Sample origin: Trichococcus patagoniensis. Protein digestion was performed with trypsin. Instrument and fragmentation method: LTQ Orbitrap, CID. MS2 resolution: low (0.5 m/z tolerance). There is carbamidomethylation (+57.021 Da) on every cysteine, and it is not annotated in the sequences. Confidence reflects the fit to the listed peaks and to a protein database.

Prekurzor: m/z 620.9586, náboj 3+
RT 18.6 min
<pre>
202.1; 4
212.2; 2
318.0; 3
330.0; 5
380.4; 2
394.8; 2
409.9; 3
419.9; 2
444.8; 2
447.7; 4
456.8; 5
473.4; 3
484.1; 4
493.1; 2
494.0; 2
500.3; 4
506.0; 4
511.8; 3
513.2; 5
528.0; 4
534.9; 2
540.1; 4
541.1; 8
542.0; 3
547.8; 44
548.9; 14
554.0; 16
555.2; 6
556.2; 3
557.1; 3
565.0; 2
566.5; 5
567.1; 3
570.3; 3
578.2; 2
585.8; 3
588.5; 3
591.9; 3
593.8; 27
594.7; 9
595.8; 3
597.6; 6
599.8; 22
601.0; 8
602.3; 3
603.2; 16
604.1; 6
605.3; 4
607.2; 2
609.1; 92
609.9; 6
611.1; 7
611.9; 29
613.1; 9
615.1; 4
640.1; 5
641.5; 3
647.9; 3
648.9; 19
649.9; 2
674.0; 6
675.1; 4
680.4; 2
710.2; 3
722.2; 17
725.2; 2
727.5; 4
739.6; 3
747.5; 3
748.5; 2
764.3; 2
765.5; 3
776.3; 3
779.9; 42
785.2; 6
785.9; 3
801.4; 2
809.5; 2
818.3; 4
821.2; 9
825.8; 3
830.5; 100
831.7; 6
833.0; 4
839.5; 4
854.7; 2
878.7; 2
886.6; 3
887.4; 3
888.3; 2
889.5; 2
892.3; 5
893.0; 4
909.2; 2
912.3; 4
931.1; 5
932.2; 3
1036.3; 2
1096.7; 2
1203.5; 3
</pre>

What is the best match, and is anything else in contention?
SNTDM[Oxidation]AEAIGQSVGHTAR, secure, 99%

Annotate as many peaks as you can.
484.1 y4+, 541.1 y5+, 727.5 y7+, 1096.7 y11+, 648.9 y13++, 722.2 y14++, 779.9 y15++, 830.5 y16++, 554.0 y16+++, 887.4 y17++, 202.1 b2+, 821.2 y16-H2O++, 818.3 b8-H2O+, 542.0 y5+ M+1

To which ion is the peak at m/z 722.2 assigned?
Identity of m/z 722.2: y14++ - the last 14 residues (MAEAIGQSVGHTAR), charge 2+.

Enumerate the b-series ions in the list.
b2.

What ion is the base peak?
The ion y16++ gives the peak at m/z 830.5; it corresponds to the last 16 residues (TDMAEAIGQSVGHTAR), charge 2+.

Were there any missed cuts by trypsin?
There are none.